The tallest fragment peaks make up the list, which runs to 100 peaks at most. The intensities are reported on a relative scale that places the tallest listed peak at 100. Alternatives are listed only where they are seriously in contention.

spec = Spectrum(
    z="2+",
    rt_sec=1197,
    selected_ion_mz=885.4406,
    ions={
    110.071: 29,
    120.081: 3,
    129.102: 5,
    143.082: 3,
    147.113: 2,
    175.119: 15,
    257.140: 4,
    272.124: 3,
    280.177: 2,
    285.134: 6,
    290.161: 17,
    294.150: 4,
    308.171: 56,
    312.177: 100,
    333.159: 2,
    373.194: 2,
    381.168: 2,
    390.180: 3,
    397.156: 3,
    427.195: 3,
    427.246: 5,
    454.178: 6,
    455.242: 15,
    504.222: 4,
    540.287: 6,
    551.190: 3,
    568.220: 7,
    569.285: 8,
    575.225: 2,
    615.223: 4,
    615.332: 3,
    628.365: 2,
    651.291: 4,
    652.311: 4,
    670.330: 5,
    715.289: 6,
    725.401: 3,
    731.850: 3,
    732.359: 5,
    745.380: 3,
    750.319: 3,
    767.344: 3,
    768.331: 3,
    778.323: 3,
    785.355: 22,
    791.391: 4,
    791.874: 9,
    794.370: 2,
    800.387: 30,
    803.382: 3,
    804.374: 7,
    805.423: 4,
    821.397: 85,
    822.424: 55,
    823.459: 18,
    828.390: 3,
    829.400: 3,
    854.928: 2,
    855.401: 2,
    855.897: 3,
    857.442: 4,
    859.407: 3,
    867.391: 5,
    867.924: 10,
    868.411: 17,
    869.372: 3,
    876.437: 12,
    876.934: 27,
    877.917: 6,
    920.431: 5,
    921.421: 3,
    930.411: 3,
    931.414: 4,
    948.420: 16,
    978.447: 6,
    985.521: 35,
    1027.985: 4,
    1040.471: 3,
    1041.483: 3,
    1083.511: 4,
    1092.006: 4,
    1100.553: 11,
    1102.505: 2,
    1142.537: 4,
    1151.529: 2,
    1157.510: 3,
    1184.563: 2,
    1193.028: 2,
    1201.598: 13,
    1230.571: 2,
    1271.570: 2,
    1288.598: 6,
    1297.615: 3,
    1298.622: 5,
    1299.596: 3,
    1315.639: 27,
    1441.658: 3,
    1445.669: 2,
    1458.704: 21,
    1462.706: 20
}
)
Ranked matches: {"GLHFNTDYPGKLDHR": "confident"}
Modifications: none
Calculated mass: 1768.8645 Da
Error: +1.2 ppm
Protein match: L-aspartate oxidase (Amuc_1079, B2UR20)
Protein positions: 512-526
Neutral mass: 1768.867 Da
Stretches of unproven order: G1-L2, L12-D13
Annotation: 110.071 imm. H | 120.081 imm. F | 175.119 y1 | 257.140 int. HF-28 | 280.177 a3 | 285.134 int. HF | 290.161 b3-18 | 308.171 b3 | 312.177 y2 | 427.246 a4 | 455.242 b4 | 540.287 y4 | 569.285 b5 | 652.311 b6-18 | 670.330 b6 | 725.401 y6 | 731.850 y12^2 | 767.344 b7-18 | 768.331 b7-17 | 785.355 b7 | 791.391 y13-18^2 | 791.874 y13-17^2 | 800.387 y13^2 | 805.423 y7-17 | 876.437 precursor-18^2 | 876.934 precursor-17^2 | 920.431 a8 | 930.411 b8-18 | 948.420 b8 | 985.521 y8 | 1083.511 y9-17 | 1100.553 y9 | 1102.505 b10 | 1184.563 y10-17 | 1201.598 y10 | 1297.615 y11-18 | 1298.622 y11-17 | 1315.639 y11 | 1441.658 b13-17 | 1445.669 y12-17 | 1458.704 b13 | 1462.706 y12

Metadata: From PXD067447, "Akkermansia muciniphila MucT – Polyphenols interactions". Sample organism: Akkermansia muciniphila ATCC BAA-835. Sample details: strain: MucT (ATCC BAA-835); material: cells; medium: basal medium; treatment: vehicle control; time: 21 h. The digesting enzyme was trypsin. Recorded with HCD fragmentation (instrument: Orbitrap Exploris 480).